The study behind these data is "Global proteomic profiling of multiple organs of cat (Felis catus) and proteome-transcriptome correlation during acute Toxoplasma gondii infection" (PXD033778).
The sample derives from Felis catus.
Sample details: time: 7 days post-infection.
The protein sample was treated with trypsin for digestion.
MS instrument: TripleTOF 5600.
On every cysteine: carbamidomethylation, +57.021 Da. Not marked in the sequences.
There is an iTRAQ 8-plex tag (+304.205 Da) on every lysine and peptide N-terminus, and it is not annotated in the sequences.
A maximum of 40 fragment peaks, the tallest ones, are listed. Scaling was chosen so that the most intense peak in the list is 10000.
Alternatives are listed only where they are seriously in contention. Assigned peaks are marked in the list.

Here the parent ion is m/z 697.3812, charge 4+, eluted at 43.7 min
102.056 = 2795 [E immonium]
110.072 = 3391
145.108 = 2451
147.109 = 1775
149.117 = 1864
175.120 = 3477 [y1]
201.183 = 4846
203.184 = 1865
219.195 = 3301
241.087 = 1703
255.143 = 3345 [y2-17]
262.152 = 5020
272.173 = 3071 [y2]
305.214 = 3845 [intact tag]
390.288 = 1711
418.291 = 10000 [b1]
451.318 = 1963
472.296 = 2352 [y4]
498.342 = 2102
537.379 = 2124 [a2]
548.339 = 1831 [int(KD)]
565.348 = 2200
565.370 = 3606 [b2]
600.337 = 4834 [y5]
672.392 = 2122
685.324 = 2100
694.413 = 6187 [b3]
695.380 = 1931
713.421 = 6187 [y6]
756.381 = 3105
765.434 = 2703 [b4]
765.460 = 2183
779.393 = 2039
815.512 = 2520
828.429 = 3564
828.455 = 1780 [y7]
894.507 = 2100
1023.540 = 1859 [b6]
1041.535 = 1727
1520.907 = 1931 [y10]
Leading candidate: LFEAEEQDLFKDIQSLPR (99%)
Mods: only the fixed ones
Backbone bonds with an ion: 12 of 17
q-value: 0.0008
Observed mass: 2785.496 Da
Residues the ladder does not order: Q7-D8, L9-K11, S15-L16